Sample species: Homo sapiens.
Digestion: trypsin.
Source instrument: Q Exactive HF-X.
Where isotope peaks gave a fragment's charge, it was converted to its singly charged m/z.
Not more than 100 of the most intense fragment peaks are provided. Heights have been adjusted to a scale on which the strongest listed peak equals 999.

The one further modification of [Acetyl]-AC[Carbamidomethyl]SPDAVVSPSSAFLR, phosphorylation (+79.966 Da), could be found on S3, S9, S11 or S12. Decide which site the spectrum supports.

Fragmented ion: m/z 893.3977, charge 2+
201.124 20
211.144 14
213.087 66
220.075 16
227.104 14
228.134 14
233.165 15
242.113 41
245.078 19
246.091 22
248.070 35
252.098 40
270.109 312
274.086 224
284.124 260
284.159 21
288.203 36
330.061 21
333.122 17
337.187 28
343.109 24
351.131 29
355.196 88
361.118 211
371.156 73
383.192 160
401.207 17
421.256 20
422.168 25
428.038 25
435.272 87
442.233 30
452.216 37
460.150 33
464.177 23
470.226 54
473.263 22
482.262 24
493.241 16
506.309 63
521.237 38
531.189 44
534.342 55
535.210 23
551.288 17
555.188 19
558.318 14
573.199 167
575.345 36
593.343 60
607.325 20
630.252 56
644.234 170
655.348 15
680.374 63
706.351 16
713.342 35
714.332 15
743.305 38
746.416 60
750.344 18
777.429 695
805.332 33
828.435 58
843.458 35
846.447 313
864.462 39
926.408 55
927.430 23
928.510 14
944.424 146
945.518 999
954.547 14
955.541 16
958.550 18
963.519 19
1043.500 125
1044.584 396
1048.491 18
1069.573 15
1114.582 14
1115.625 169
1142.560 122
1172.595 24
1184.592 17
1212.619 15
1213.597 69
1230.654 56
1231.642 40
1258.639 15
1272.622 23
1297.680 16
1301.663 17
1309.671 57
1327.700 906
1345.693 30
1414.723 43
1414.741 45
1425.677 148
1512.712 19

Position of the modification: S9. Written out: [Acetyl]-AC[Carbamidomethyl]SPDAVVS[Phospho]PSSAFLR. Judged by y6 at 680.374 and y7 at 777.429, the fit is to S9 and not to S11. Fits S9, not S12: y5 at 593.343, y6 at 680.374 and y7 at 777.429. On the basis of b3 at 361.118, b5 at 573.199 and b6 at 644.234, the site that fits is S9, not S3.

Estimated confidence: 0.99
Ions assigned: {"213.087": "PD internal", "220.075": "C[Carbamidomethyl]S-CO internal", "246.091": "a2", "248.070": "C[Carbamidomethyl]S internal", "274.086": "b2", "284.124": "PDA internal", "288.203": "y2", "333.122": "a3", "343.109": "b3-H2O", "361.118": "b3", "371.156": "SPDA internal", "383.192": "PDAV internal", "435.272": "y3", "460.150": "C[Carbamidomethyl]SPD internal", "473.263": "y9-H3PO4++", "482.262": "PDAVV internal", "506.309": "y4", "555.188": "b5-H2O", "558.318": "y11-H3PO4++", "573.199": "b5", "593.343": "y5", "644.234": "b6", "680.374": "y6", "713.342": "y13++", "743.305": "b7", "777.429": "y7", "846.447": "y8-H3PO4", "926.408": "y8-H2O", "944.424": "y8", "945.518": "y9-H3PO4", "1043.500": "y9", "1044.584": "y10-H3PO4", "1115.625": "y11-H3PO4", "1142.560": "y10", "1213.597": "y11", "1230.654": "y12-H3PO4", "1327.700": "y13-H3PO4", "1414.741": "y14-H3PO4", "1425.677": "y13", "1512.712": "y14"}